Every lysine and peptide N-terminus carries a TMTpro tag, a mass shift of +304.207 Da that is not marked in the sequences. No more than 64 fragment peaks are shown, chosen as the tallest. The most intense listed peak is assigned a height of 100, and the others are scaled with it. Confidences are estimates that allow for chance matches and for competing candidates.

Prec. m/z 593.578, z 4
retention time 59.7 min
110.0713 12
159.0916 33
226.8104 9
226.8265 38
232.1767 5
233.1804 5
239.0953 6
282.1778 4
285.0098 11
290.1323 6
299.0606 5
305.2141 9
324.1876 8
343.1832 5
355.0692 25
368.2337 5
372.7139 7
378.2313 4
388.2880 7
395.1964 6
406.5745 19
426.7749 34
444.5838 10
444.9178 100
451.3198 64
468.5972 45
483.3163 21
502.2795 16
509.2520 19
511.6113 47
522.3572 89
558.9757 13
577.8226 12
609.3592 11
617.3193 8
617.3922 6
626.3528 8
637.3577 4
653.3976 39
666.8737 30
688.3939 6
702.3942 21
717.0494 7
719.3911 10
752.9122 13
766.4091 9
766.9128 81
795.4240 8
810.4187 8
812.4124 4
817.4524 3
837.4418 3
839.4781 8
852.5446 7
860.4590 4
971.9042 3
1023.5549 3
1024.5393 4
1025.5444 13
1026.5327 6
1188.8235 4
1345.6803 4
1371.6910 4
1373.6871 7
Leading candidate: KDLHDDAEWMAK (prob. 0.99)
Theoretical neutral mass: 2370.2824 Da; Explained intensity: 65%; Cleavages seen: 10 of 11; Measured neutral mass: 2370.283 Da; Order taken from the database: K1-D2
Identified fragments:
mz,ion
451.3198,y1
522.3572,y2
653.3976,y3
839.4781,y4
852.5446,b2
426.7749,b2(2+)
483.3163,b3(2+)
368.2337,b4(3+)
609.3592,b5(2+)
406.5745,b5(3+)
666.8737,b6(2+)
444.9178,b6(3+)
702.3942,b7(2+)
468.5972,b7(3+)
766.9128,b8(2+)
511.6113,b8(3+)
617.3193,b10(3+)
110.0713,imm. H
159.0916,imm. W
305.2141,intact tag

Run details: enzyme=trypsin. Instrument | Orbitrap Fusion Lumos.